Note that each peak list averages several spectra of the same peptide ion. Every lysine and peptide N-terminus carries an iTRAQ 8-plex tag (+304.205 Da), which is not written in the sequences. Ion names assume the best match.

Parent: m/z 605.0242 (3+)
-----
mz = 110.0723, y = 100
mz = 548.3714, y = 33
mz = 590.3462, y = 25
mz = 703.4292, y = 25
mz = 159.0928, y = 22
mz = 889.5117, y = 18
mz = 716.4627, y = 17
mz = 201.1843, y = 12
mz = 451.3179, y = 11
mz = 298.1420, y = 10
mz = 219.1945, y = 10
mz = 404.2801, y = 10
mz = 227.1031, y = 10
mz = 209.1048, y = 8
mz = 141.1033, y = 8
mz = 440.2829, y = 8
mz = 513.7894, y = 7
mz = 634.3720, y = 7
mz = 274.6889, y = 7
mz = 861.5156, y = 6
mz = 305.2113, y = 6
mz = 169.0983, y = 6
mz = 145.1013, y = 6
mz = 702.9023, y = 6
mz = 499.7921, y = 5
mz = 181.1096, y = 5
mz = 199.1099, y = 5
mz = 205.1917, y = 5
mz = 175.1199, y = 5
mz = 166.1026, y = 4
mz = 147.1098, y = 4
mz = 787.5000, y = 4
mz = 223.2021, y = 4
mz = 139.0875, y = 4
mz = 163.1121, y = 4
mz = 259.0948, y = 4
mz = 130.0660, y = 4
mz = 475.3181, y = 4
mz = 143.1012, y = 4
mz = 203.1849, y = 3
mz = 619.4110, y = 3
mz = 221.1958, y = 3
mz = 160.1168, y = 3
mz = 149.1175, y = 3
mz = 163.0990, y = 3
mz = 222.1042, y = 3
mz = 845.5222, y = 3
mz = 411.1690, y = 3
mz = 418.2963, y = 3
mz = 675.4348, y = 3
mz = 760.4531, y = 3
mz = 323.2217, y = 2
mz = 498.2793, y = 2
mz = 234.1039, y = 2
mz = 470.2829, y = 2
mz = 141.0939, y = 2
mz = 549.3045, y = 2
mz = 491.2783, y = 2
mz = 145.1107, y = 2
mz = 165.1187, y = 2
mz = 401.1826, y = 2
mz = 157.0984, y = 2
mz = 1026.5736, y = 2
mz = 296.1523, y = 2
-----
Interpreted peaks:
451.3179,y1
548.3714,y2
274.6889,y2²⁺
619.4110,y3
716.4627,y4
787.5000,y5
404.2801,b1
475.3181,b2
590.3462,b3
703.4292,b4
889.5117,b5
1026.5736,b6
513.7894,b6²⁺
549.3045,b7²⁺
675.4348,a4
861.5156,a5
141.1033,int AP-CO
169.0983,int AP
181.1096,int HA-CO
209.1048,int HA
110.0723,imm. H
159.0928,imm. W
305.2113,cleaved tag
Plausible peptides:
#1 VADLWHAPAPK (confidence 99%)
PTMs: only the fixed ones
Molecular formula: C71[13C]14H133N21[15N]2O20
Backbone bonds with an ion: 10 of 10

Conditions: Species sampled: Escherichia coli. Precursor fragmentation: HCD.